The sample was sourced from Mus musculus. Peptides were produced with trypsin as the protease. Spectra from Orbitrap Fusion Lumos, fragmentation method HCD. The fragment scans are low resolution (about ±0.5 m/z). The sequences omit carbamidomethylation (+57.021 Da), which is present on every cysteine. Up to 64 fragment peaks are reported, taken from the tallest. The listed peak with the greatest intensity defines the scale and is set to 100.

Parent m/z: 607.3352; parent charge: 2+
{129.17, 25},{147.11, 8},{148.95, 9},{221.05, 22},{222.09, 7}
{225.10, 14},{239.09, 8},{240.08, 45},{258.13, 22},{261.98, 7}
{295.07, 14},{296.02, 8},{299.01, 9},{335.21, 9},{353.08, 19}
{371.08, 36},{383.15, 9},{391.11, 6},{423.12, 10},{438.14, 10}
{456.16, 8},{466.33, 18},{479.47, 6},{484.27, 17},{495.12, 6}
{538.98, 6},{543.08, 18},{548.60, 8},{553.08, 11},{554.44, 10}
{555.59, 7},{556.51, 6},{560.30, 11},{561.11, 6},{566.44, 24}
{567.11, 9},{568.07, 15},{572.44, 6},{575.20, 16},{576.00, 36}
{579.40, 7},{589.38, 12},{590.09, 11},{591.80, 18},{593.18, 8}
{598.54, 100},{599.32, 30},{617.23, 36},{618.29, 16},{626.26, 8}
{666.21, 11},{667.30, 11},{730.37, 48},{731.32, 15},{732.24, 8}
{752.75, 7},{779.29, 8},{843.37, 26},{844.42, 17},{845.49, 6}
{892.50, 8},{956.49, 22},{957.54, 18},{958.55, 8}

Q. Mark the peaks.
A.
* 598.54 = precursor-H2O 2+
* 730.37 = y6
* 240.08 = b2-H2O
* 617.23 = y5
* 371.08 = b3
* 843.37 = y7
* 129.17 = y1-H2O
* 258.13 = b2
* 956.49 = y8
* 466.33 = b4-H2O
* 844.42 = y7 isotope
* 484.27 = b4
* 618.29 = y5 isotope
* 731.32 = y6 isotope
* 560.30 = y4
* 423.12 = y3
* 147.11 = y1
* 579.40 = b5-H2O

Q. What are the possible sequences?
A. EKLILGHM[Oxidation]EK (prob. 0.99)

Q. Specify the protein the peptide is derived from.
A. Histone acetyltransferase KAT6B (Kat6b, Q8BRB7), residues 779 to 788.